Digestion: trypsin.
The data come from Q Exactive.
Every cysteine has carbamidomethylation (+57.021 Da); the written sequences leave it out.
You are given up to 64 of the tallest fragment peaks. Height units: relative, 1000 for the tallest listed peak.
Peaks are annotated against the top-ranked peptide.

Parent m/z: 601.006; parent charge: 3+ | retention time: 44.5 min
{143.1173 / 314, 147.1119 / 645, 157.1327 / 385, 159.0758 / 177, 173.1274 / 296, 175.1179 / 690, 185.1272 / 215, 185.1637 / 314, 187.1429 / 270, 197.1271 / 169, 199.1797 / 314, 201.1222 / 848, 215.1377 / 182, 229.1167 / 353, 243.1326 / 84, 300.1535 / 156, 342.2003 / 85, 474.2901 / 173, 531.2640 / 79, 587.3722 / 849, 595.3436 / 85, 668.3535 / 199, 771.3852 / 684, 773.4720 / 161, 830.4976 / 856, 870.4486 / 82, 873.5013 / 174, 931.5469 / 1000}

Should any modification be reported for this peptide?
Negative.

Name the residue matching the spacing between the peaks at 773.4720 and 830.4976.
For a gap of 57.0256, the match is glycine (G), with residue mass 57.0215.

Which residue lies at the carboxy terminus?
Lysine, written K.

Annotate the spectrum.
m/z 931.5469: y9
m/z 830.4976: y8
m/z 587.3722: y5
m/z 201.1222: internal-VT
m/z 771.3852: b7
m/z 147.1119: y1
m/z 229.1167: internal-EV
m/z 173.1274: y3++
m/z 215.1377: internal-IE-CO
m/z 159.0758: internal-TG
m/z 474.2901: y4
m/z 773.4720: y7
m/z 342.2003: internal-VIE
m/z 243.1326: internal-IE
m/z 870.4486: b8

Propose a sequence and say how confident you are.
IKEEDGVVTGSVIEVVK (99%)